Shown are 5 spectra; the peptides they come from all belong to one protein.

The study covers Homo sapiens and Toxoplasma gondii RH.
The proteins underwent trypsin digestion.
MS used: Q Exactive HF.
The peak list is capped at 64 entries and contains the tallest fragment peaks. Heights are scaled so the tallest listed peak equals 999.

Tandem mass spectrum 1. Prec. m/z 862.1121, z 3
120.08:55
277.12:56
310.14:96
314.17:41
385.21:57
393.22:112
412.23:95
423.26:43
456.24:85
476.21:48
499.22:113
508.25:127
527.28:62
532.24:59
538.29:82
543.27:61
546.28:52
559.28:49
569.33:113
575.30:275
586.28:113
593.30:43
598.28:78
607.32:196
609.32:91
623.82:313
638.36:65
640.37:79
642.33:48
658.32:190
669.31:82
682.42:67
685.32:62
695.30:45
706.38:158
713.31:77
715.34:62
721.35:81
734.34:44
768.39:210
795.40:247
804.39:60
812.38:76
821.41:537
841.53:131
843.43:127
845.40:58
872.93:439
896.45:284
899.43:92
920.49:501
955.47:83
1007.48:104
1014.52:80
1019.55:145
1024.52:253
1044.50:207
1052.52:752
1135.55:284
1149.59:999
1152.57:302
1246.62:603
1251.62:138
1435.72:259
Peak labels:
423.26 y3
538.29 y4
609.32 y5
795.40 y6
896.45 y7
1024.52 y8
1152.57 y9
1251.62 y10
1435.72 y12
872.93 y15^2
569.33 b6
682.42 b7
1007.48 y8-NH3
1135.55 y9-NH3
310.14 int(PPD)
314.17 int(ALE)
385.21 int(ALEA)
Leading candidate: LALEAALASPPDPSVQQTWADYLK (90%)

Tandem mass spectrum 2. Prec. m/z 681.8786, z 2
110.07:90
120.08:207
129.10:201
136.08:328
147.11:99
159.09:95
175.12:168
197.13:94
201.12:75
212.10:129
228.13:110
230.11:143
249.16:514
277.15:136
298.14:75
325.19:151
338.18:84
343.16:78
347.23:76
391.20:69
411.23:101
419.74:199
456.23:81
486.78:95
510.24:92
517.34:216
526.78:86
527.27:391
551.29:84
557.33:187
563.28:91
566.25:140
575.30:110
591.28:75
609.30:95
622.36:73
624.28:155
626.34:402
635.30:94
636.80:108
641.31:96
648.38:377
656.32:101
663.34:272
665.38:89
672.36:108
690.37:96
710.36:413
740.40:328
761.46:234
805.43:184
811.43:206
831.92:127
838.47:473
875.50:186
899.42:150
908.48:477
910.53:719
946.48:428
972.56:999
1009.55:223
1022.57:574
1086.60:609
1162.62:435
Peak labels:
147.11 y1
347.23 y3
517.34 y5
648.38 y6
761.46 y7
875.50 y8
972.56 y9
486.78 y9^2
1086.60 y10
277.15 b2
391.20 b3
129.10 y1-H2O
249.16 a2
325.19 int(INP)
527.27 int(PNLMA)
626.34 int(PNLMAV)
136.08 imm(Y)
Leading candidate: YINPNLMAVVTK (99%)

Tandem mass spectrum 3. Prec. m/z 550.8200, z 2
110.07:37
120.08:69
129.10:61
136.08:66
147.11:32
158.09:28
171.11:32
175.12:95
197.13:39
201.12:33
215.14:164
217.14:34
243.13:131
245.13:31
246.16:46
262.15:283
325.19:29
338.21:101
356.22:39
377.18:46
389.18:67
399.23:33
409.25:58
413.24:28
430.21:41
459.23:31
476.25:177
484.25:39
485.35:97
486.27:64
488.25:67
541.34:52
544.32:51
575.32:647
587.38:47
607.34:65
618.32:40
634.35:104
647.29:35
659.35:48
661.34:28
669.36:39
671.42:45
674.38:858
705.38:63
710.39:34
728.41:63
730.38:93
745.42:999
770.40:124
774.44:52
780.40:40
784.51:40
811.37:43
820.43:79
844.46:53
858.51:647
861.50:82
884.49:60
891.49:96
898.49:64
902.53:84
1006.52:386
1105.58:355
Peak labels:
175.12 y1
262.15 y2
377.18 y3
476.25 y4
575.32 y5
674.38 y6
745.42 y7
858.51 y8
243.13 b2
356.22 b3
158.09 y1-NH3
245.13 y2-NH3
338.21 b3-H2O
409.25 b4-H2O
215.14 a2
171.11 int(AV)
413.24 int(VVVD)
Leading candidate: ELLAVVVDSR (99%)

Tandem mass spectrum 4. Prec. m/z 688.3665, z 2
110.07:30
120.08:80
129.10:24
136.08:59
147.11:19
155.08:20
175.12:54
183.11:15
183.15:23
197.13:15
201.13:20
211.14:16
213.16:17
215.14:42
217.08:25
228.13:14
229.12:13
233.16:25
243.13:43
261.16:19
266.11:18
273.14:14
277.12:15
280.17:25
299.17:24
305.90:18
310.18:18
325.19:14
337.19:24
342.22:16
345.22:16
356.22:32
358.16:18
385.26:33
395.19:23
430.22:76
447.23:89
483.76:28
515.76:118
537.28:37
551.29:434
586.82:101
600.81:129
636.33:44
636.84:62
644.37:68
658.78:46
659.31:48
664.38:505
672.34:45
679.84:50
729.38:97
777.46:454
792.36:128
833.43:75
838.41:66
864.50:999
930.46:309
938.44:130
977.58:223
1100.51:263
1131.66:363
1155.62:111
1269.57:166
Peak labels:
175.12 y1
664.38 y6
777.46 y7
864.50 y8
977.58 y9
1131.66 y11
217.08 a2
155.08 int(GP)
183.11 int(LS-H2O)
183.15 int(PL-CO)
201.13 int(LS)
211.14 int(PL)
233.16 int(IF-CO)
261.16 int(IF)
120.08 imm(F)
Leading candidate: DEGPLSIIFSAAR (99%)

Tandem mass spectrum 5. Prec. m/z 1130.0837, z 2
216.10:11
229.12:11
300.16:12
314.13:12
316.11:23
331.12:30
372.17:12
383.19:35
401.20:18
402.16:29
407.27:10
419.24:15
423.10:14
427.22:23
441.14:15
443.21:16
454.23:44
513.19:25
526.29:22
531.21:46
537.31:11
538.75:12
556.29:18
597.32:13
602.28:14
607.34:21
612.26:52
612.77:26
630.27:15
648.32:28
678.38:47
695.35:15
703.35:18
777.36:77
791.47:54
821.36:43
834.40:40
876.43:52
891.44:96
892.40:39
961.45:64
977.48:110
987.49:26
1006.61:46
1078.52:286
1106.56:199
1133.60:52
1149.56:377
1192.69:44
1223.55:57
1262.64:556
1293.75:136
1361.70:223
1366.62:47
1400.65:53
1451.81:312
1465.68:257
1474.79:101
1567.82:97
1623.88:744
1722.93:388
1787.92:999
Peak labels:
419.24 y3
648.32 y5
777.36 y6
876.43 y7
977.48 y8
1078.52 y9
1149.56 y10
1262.64 y11
1361.70 y12
1474.79 y13
1787.92 y16
229.12 b2
300.16 b3
401.20 b4
383.19 b4-H2O
454.23 b5-H2O
314.13 int(PTD)
427.22 int(PTDL)
526.29 int(PTDLV)
Leading candidate: DLATAPTDLVLATTVENDMLR (99%)

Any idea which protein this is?
ER membrane protein complex subunit 1 (BN1205_043540, B9QF45, Toxoplasma gondii).

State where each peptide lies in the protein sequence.
DLATAPTDLVLATTVENDMLR (426-446), LALEAALASPPDPSVQQTWADYLK (579-602), ELLAVVVDSR (830-839), YINPNLMAVVTK (1019-1030), DEGPLSIIFSAAR (1105-1117).

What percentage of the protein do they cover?
The sequence coverage is 80 of 1306 residues, equal to 6%.